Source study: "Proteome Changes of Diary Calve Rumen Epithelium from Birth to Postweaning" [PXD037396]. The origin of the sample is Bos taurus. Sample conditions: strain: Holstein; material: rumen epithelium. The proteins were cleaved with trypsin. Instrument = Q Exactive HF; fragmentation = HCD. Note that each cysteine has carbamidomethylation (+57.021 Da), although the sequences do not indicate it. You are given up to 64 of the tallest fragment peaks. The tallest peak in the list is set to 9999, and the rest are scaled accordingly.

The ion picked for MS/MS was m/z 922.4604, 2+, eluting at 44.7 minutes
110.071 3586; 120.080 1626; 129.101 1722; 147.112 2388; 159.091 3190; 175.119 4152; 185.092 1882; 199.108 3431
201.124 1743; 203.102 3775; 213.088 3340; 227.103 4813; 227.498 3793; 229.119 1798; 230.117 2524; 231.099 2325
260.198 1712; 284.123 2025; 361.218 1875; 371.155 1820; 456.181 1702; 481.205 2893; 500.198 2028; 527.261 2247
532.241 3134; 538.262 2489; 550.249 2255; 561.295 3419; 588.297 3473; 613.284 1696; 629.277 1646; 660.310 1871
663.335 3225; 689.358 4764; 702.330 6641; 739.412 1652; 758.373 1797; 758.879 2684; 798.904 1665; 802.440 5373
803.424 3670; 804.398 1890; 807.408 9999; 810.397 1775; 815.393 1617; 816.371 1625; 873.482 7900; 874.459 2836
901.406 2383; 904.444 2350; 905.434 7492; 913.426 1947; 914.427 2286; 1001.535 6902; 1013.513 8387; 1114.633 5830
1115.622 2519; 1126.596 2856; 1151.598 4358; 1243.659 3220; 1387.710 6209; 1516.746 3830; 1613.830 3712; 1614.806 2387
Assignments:
175.119  y1
361.218  y3
561.295  y5
689.358  y6
802.440  y7
873.482  y8
1001.535  y9
1114.633  y10
1243.659  y11
1387.710  y13
1516.746  y14
758.879  y14²⁺
1613.830  y15
807.408  y15²⁺
231.099  b2
798.904  y15-NH3²⁺
213.088  b2-H2O
203.102  a2
284.123  int PEG
371.155  int PEGS
500.198  int PEGSE
613.284  int PEGSEL
Peptide matches:
1. TEPEGSELQALQAEVSR, confident, 99%
Modifications: none
Elemental formula: C76H126N22O31
Error: +5.6 ppm
Explained intensity: 43%
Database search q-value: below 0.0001
Stretches of unproven order: T1-E2, G5-S6, A13-E14, V15-S16